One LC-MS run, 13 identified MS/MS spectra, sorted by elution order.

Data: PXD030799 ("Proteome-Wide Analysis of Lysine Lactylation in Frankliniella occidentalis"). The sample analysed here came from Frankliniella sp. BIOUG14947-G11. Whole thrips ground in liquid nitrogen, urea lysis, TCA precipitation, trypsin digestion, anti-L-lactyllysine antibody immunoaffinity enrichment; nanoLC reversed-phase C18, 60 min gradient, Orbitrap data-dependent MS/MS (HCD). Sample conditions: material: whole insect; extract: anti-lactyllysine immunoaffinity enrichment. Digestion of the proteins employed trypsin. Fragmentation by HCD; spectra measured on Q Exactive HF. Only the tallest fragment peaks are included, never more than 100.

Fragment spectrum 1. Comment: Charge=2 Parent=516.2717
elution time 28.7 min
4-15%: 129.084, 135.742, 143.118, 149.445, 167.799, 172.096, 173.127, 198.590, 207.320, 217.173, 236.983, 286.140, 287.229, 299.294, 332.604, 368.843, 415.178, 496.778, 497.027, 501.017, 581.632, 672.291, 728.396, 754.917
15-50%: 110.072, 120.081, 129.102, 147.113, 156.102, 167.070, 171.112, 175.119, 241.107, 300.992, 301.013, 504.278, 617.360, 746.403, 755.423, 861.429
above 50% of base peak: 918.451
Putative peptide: LGDELK(+72.02)ER [90%]
Precursor mass error: -0.6 ppm
Explained intensity: 46%
From protein: Pyruvate carboxylase (LOC113202510, A0A6J1S015)
Position in protein: 1005-1012
Precursor neutral mass: 1030.529 Da
Labelled peaks: {"y7": 918.451, "y6": 861.429, "y4": 617.360, "y3": 504.278, "y5": 746.403, "y1": 175.119, "b2": 171.112, "b3": 286.140, "b4": 415.178, "a2": 143.118}

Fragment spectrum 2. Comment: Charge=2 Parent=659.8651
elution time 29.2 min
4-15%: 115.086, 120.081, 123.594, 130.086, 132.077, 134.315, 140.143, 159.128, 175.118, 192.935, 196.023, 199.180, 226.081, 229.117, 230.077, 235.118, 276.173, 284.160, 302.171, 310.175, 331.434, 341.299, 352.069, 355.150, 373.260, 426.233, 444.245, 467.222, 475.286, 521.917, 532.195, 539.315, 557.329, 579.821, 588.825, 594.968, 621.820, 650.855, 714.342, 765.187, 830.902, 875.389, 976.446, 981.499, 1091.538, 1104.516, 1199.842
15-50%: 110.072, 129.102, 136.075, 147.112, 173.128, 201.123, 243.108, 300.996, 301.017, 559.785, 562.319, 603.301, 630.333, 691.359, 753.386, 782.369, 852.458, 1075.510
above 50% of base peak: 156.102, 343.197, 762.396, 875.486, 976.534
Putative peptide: AAK(+72.02)TLAESGSAIK [90%]
Precursor mass error: +1.3 ppm
Explained intensity: 39%
Precursor neutral mass: 1317.716 Da
Labelled peaks: {"y10": 976.534, "y8": 762.396, "b3": 343.197, "y9": 875.486, "y1": 147.112, "y1-H2O": 129.102, "y7": 691.359, "y6": 562.319, "p-H2O 2+": 650.855, "y1-NH3": 130.086, "b4-H2O": 426.233, "y11 2+": 588.825, "a2": 115.086, "b5-H2O": 539.315, "b4": 444.245, "b5": 557.329, "y5": 475.286, "y11-H2O 2+": 579.821}

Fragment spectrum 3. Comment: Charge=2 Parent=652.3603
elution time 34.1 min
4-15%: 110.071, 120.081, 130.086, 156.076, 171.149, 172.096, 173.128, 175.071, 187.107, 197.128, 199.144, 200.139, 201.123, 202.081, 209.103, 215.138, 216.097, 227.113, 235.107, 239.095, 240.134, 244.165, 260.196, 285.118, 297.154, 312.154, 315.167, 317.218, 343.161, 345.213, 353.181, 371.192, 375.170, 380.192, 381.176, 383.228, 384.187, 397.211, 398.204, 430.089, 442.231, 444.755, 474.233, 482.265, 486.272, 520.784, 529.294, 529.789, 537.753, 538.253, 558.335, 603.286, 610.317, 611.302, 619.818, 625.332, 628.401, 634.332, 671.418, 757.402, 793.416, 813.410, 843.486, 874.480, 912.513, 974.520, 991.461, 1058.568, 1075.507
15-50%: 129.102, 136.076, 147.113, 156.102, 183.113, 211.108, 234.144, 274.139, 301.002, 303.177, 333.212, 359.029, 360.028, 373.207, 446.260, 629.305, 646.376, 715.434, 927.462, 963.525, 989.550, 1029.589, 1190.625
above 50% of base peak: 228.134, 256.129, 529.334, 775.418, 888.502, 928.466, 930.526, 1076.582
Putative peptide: LNSTLEK(+72.02)EGIK [90%]
Precursor mass error: +2.3 ppm
Explained intensity: 34%
From protein: Acetyltransferase component of pyruvate dehydrogenase complex (LOC113217259, A0A6J1TQ57)
Position in protein: 315-325
Precursor neutral mass: 1302.706 Da
Labelled peaks: {"y9": 1076.582, "b2": 228.134, "y7": 888.502, "y6": 775.418, "y8": 989.550, "y5": 646.376, "y1": 147.113, "y10": 1190.625, "b2-NH3": 211.108, "y1-H2O": 129.102, "y4": 446.260, "y1-NH3": 130.086, "a2": 200.139, "y3": 317.218, "b3-H2O": 297.154, "y9-H2O 2+": 529.789, "b3": 315.167, "b4-H2O": 398.204, "y6-H2O": 757.402, "y7 2+": 444.755, "y9-H2O": 1058.568, "y2": 260.196, "b5": 529.294, "y8-H2O 2+": 486.272}

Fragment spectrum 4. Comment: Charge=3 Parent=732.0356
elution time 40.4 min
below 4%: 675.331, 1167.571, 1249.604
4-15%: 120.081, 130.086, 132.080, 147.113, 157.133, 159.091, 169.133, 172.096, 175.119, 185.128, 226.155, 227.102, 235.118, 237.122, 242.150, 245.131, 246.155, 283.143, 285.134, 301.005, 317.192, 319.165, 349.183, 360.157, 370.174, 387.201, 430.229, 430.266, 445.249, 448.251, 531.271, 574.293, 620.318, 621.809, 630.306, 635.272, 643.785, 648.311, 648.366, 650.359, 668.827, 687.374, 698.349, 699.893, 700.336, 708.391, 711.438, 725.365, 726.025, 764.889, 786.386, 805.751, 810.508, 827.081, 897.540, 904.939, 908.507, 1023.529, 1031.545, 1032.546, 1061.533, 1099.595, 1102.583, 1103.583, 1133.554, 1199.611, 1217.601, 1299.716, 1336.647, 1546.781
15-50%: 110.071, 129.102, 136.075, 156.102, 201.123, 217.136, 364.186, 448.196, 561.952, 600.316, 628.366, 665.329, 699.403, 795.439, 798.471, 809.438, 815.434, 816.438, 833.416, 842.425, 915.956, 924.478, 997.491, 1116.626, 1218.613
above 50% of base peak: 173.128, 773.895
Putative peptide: TVYFHPLSSTHEFK(+72.02)VSSR [90%]
Precursor mass error: -0.2 ppm
Explained intensity: 48%
Precursor neutral mass: 2193.085 Da
Labelled peaks: {"y13 2+": 773.895, "a2": 173.128, "y16 2+": 997.491, "immonium H": 110.071, "b2": 201.123, "y16 3+": 665.329, "y14 2+": 842.425, "immonium Y": 136.075, "y7": 924.478, "y15 2+": 915.956, "y14-H2O 2+": 833.416, "internal YFH": 448.196, "y6": 795.439, "b3": 364.186, "y13": 1546.781, "y11 2+": 668.827, "p-H2O 3+": 726.025, "a5": 620.318, "y1": 175.119, "y13-H2O 2+": 764.889, "b5": 648.311, "y3": 349.183, "y5": 648.366, "internal FH": 285.134, "y8": 1061.533, "y4": 448.251, "y12 2+": 725.365, "b12 2+": 700.336, "y11": 1336.647, "y17 3+": 698.349, "y8 2+": 531.271, "immonium F": 120.081, "internal HP": 235.118, "b5-H2O": 630.306, "b10": 1133.554, "y10": 1249.604}

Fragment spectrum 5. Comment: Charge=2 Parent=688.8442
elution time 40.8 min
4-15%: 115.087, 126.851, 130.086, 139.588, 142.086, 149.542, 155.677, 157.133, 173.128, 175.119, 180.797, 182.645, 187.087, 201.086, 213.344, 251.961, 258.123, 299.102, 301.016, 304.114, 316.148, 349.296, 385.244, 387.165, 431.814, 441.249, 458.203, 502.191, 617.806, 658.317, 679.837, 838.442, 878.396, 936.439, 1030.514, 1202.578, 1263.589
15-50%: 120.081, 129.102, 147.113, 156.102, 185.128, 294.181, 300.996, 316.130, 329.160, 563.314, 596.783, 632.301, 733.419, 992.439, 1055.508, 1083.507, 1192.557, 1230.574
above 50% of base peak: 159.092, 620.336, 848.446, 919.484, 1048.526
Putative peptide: AAWEADLGTSK(+72.02)R [90%]
Precursor mass error: +0.5 ppm
Explained intensity: 51%
Precursor neutral mass: 1375.674 Da
Labelled peaks: {"immonium W": 159.092, "y8": 919.484, "y5": 620.336, "y7": 848.446, "y9": 1048.526, "y6": 733.419, "internal WE": 316.130, "b3": 329.160, "y4": 563.314, "b11": 1202.578, "y1": 175.119, "internal AWE": 387.165, "y9-H2O": 1030.514, "p-H2O 2+": 679.837, "b4": 458.203, "a2": 115.087, "y10 2+": 617.806, "internal AW": 258.123, "internal WEAD": 502.191, "internal EA": 201.086}

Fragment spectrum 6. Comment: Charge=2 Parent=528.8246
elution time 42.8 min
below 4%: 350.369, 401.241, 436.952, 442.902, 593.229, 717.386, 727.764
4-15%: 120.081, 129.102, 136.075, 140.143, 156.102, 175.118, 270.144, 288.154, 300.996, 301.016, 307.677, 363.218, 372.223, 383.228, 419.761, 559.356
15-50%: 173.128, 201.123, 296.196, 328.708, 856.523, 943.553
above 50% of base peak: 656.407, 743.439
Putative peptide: LSLSPAK(+72.02)LR [90%]
Precursor mass error: +0.7 ppm
Explained intensity: 83%
Precursor neutral mass: 1055.635 Da
Labelled peaks: {"y5": 656.407, "y6": 743.439, "y5 2+": 328.708, "b2": 201.123, "y7": 856.523, "a2": 173.128, "y8": 943.553, "b3-H2O": 296.196, "y1": 175.118, "y4": 559.356, "internal SLS": 288.154, "y6 2+": 372.223, "y7-H2O 2+": 419.761, "b4-H2O": 383.228, "internal SLS-H2O": 270.144, "y6-H2O 2+": 363.218, "b4": 401.241}

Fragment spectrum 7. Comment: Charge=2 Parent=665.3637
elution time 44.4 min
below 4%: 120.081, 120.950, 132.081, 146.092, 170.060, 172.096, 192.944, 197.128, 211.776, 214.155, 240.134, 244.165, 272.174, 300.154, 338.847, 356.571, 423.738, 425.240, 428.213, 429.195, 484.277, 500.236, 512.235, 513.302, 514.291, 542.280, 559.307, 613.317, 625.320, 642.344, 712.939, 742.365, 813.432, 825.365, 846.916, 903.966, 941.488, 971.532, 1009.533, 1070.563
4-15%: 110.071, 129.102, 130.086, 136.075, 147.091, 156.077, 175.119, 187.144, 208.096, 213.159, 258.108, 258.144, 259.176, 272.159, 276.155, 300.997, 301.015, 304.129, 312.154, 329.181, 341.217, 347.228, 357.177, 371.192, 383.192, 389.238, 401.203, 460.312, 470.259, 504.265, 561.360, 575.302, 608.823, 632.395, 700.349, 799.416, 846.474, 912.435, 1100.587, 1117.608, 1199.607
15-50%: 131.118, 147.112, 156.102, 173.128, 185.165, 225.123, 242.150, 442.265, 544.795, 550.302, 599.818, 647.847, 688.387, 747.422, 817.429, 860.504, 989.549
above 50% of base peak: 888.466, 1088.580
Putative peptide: LQK(+72.02)AELADLEK [90%]
Precursor mass error: -4.4 ppm
Explained intensity: 51%
From protein: ATP synthase F(0) complex subunit e, mitochondrial (LOC113203720, A0A6J1S548)
Position in protein: 68-78
Precursor neutral mass: 1328.713 Da
Labelled peaks: {"y9": 1088.580, "y8": 888.466, "b2": 242.150, "b3": 442.265, "y7": 817.429, "y10-H2O 2+": 599.818, "y1": 147.112, "y6": 688.387, "b2-NH3": 225.123, "y9 2+": 544.795, "y5": 575.302, "y4": 504.265, "y1-H2O": 129.102, "y10 2+": 608.823, "y1-NH3": 130.086, "y3": 389.238, "y2": 276.155, "internal K(+72.02)AE": 401.203, "y10-NH3": 1199.607, "y2-H2O": 258.144, "internal K(+72.02)A": 272.159, "y7-H2O": 799.416, "internal QK(+72.02)": 329.181, "internal K(+72.02)AE-H2O": 383.192, "b5": 642.344, "a2": 214.155, "b5-NH3": 625.320, "b4": 513.302, "y9-H2O": 1070.563, "internal K(+72.02)A-CO": 244.165, "b3-NH3": 425.240, "internal ELAD": 429.195, "b8": 941.488, "internal LAD": 300.154}

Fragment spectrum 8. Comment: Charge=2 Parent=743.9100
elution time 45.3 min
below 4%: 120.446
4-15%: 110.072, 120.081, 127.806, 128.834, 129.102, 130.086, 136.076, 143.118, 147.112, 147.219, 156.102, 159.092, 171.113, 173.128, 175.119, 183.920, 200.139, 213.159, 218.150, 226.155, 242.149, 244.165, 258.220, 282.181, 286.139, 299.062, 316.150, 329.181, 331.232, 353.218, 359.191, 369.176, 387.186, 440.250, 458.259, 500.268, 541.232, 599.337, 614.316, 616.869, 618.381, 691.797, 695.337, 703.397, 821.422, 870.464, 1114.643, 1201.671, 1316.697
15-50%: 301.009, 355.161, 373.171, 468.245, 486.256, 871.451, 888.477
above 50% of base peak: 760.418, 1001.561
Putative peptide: VADSIIQGGK(+72.02)DLAK [90%]
Precursor mass error: +1.1 ppm
Explained intensity: 72%
From protein: Uncharacterized protein LOC113217913 (LOC113217913, A0A6J1TKE5)
Position in protein: 62-75
Precursor neutral mass: 1485.805 Da
Labelled peaks: {"y9": 1001.561, "y7": 760.418, "y8": 888.477, "y8-NH3": 871.451, "b5-H2O": 468.245, "b4-H2O": 355.161, "b4": 373.171, "b5": 486.256, "b3": 286.139, "y8-H2O": 870.464, "a2": 143.118, "internal ADSI": 387.186, "y6": 703.397, "y12": 1316.697, "a5": 458.259, "b2": 171.113, "y1": 147.112, "y11": 1201.671, "y2": 218.150, "y1-H2O": 129.102, "internal K(+72.02)D": 316.150, "internal IQ": 242.149, "y1-NH3": 130.086, "y10": 1114.643, "y3": 331.232, "internal K(+72.02)DLA": 500.268, "b6": 599.337, "y2-H2O": 200.139}

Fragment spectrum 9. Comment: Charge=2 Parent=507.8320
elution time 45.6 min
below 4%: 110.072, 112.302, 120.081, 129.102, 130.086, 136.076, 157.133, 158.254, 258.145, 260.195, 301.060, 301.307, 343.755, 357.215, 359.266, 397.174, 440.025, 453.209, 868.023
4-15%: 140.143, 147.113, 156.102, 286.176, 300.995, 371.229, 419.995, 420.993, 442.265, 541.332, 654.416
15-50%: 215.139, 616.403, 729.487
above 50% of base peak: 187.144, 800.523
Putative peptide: TIAIGK(+72.02)VLK [90%]
Precursor mass error: +1.0 ppm
Explained intensity: 78%
Precursor neutral mass: 1013.649 Da
Labelled peaks: {"a2": 187.144, "y7": 800.523, "b2": 215.139, "y5": 616.403, "y6": 729.487, "b3": 286.176, "internal AIGK(+72.02)": 442.265, "internal IGK(+72.02)": 371.229, "y1": 147.113, "y1-H2O": 129.102, "y3": 359.266, "internal GK(+72.02)": 258.145, "y2": 260.195, "internal GK(+72.02)V": 357.215, "y1-NH3": 130.086}

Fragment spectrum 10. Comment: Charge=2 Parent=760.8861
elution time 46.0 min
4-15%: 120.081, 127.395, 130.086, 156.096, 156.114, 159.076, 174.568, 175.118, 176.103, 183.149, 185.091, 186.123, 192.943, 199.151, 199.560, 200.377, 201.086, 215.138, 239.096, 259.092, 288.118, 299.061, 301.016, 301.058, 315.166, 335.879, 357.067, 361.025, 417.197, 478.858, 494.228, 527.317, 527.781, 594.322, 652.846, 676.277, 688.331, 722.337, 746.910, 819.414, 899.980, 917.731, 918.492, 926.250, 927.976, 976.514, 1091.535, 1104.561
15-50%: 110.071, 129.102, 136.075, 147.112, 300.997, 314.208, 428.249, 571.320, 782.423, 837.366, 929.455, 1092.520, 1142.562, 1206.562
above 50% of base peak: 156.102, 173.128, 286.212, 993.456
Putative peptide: K(+72.02)INVGVDLDM(+15.99)AEK with an M+1 precursor [90%]
Explained intensity: 45%
From protein: Apolipophorins (LOC113210405, A0A9C6UD72)
Position in protein: 1899-1911
Precursor neutral mass: 1519.758 Da (M+1 peak)
Labelled peaks: {"a2": 286.212, "y9": 993.456, "a1": 173.128, "y11": 1206.562, "b3": 428.249, "b2": 314.208, "y1-H2O": 129.102, "y9-CH4SO": 929.455, "y11-CH4SO": 1142.562, "y10": 1092.520, "y1": 147.112, "y7": 837.366, "b4": 527.317, "y6": 722.337, "y1-NH3": 130.086, "y4": 494.228}

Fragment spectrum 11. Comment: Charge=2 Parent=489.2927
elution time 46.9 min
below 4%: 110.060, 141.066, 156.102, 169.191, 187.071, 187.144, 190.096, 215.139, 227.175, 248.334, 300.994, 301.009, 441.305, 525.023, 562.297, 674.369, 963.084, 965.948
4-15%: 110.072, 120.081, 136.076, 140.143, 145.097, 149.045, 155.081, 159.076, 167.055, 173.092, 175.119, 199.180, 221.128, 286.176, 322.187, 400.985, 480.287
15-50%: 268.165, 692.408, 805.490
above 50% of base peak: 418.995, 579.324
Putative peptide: ATLLGK(+72.02)FR [90%]
Precursor mass error: +0.3 ppm
Explained intensity: 54%
Precursor neutral mass: 976.571 Da
Labelled peaks: {"y4": 579.324, "y5": 692.408, "b3-H2O": 268.165, "y6": 805.490, "internal LL-CO": 199.180, "immonium F": 120.081, "y1": 175.119, "b2": 173.092, "b2-H2O": 155.081, "a2": 145.097, "b3": 286.176, "p-H2O 2+": 480.287, "y2": 322.187, "internal LL": 227.175, "internal TL-CO": 187.144, "internal TL": 215.139, "y4-NH3": 562.297}

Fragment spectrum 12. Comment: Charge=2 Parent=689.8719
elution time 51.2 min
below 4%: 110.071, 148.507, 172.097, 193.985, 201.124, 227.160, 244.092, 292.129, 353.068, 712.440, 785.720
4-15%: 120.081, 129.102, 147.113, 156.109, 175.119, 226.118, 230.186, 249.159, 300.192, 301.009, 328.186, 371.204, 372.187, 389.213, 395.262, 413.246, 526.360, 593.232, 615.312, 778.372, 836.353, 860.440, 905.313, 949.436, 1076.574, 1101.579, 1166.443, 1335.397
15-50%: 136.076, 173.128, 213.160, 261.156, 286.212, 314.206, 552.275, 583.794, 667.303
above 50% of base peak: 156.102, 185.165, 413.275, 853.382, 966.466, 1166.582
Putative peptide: LVK(+72.02)IWDYQNK [90%]
Precursor mass error: -0.0 ppm
Explained intensity: 71%
Precursor neutral mass: 1377.729 Da
Labelled peaks: {"y6": 853.382, "b3": 413.275, "y7": 966.466, "a2": 185.165, "y8": 1166.582, "y5": 667.303, "internal K(+72.02)I-CO": 286.212, "y4": 552.275, "immonium Y": 136.076, "internal K(+72.02)I": 314.206, "b2": 213.160, "y8 2+": 583.794, "y2": 261.156, "y1-H2O": 129.102, "internal VK(+72.02)": 300.192, "y3": 389.213, "y1": 147.113, "b4": 526.360, "internal WDYQ": 593.232, "internal K(+72.02)IWD": 615.312, "y3-NH3": 372.187, "y3-H2O": 371.204, "y6-NH3": 836.353, "y7-NH3": 949.436, "b3-H2O": 395.262, "internal YQ": 292.129, "b5": 712.440}

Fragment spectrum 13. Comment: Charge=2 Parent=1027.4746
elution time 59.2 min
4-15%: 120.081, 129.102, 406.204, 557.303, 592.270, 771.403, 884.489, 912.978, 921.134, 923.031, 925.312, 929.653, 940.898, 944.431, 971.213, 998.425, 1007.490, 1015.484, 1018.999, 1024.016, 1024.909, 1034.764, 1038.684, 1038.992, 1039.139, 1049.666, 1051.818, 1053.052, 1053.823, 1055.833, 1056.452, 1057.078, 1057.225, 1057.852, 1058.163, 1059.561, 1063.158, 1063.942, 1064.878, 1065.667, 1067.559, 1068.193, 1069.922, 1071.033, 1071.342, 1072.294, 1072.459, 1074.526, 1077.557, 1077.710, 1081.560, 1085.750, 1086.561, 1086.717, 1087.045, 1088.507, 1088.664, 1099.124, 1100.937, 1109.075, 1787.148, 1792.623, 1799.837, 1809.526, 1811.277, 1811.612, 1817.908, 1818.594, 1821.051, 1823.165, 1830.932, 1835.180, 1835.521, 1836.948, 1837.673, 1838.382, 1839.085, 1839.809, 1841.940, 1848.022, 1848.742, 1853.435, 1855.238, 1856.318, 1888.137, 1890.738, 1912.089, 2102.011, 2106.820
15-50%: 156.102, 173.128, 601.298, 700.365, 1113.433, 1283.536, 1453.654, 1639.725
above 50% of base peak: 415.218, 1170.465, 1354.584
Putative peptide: DVK(+72.02)WVAIGDENYGEGSSR [90%]
Precursor mass error: -2.1 ppm
Explained intensity: 37%
From protein: Aconitate hydratase, mitochondrial (LOC113212980, A0A6J1T3X7)
Position in protein: 659-676
Precursor neutral mass: 2052.935 Da
Labelled peaks: {"y11": 1170.465, "y13": 1354.584, "b3": 415.218, "b4": 601.298, "y14": 1453.654, "y12": 1283.536, "y15": 1639.725, "y10": 1113.433, "b5": 700.365, "b6": 771.403, "b7": 884.489, "y9": 998.425, "y6": 592.270, "y4": 406.204}